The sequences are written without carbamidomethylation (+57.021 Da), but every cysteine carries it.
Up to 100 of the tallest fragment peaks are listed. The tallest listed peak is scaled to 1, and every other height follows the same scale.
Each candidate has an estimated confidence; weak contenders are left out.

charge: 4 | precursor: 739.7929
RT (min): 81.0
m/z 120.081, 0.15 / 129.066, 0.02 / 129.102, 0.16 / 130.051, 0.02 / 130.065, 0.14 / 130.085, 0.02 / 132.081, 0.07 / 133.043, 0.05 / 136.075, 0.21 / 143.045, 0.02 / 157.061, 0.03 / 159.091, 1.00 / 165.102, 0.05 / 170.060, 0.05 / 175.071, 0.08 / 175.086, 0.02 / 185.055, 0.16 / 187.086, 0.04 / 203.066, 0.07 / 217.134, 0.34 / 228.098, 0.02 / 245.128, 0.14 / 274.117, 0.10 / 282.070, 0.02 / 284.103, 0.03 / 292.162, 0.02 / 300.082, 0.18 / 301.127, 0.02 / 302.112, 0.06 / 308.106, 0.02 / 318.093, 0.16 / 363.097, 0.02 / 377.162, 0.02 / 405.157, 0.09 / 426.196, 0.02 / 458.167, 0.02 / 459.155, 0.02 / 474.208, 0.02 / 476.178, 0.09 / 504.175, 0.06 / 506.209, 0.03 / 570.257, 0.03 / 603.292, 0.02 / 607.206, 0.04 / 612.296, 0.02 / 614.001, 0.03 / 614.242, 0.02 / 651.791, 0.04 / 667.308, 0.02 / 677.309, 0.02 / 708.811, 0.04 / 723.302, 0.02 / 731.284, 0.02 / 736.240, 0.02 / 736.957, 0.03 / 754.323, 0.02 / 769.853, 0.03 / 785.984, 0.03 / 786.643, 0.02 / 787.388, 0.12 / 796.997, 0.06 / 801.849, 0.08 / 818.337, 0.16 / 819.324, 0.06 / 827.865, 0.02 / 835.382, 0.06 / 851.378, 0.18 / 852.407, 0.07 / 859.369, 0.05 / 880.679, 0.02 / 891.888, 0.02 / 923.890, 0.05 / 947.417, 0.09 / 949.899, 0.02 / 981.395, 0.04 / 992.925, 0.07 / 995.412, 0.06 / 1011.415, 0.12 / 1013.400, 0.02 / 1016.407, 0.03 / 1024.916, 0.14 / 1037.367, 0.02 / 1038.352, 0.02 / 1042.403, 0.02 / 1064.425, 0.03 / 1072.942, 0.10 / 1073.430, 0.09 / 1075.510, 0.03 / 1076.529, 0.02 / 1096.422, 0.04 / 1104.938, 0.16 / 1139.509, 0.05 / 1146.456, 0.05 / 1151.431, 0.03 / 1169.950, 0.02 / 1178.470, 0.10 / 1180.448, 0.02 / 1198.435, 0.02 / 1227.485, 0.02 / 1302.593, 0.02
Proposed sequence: DSDWPFCSDEDWNYKCPSGCRM[+15.9949]K 99%
Modifications: oxidation on M22
Molecular formula: C124H174N34O43S4
Mass error: +2.3 ppm
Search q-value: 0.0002
Protein: Fibrinogen alpha chain (FGA, P02671)
Interpreted peaks: [(120.081, "immonium F"), (129.102, "y1-H2O+"), (130.085, "y1-NH3+"), (133.043, "immonium C(cam)"), (136.075, "immonium Y"), (159.091, "immonium W"), (175.071, "a2+"), (185.055, "b2-H2O+"), (203.066, "b2+"), (217.134, "internal-PF-CO"), (245.128, "internal-PF"), (274.117, "internal-DW-CO"), (300.082, "b3-H2O+"), (301.127, "internal-WN"), (302.112, "internal-DW"), (308.106, "internal-FC"), (318.093, "b3+"), (363.097, "internal-CSD"), (405.157, "internal-PFC"), (426.196, "y7++"), (476.178, "a4+"), (504.175, "b4+"), (506.209, "y8++"), (570.257, "y9++"), (651.791, "y10++"), (667.308, "y5+"), (708.811, "y11++"), (736.957, "y17+++"), (754.323, "y6+"), (769.853, "y12-CH4SO++"), (785.984, "y18+++"), (787.388, "y7-CH4SO+"), (801.849, "y12++"), (818.337, "y19+++"), (851.378, "y7+"), (859.369, "y13++"), (891.888, "y14-CH4SO++"), (923.890, "y14++"), (947.417, "y8-CH4SO+"), (981.395, "y15++"), (1011.415, "y8+"), (1016.407, "y16-NH3++"), (1024.916, "y16++"), (1075.510, "y9-CH4SO+"), (1096.422, "y17-NH3++"), (1104.938, "y17++"), (1139.509, "y9+"), (1169.950, "y18-NH3++"), (1178.470, "y18++"), (1302.593, "y10+")]

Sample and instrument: The sample analysed here came from Homo sapiens. Conditions of this sample: material: L-PRF conditioned medium; extract: conditioned medium, 3 kDa ultrafiltration. Digestion of the proteins employed trypsin. Recorded with HCD fragmentation (instrument: LTQ Orbitrap Elite).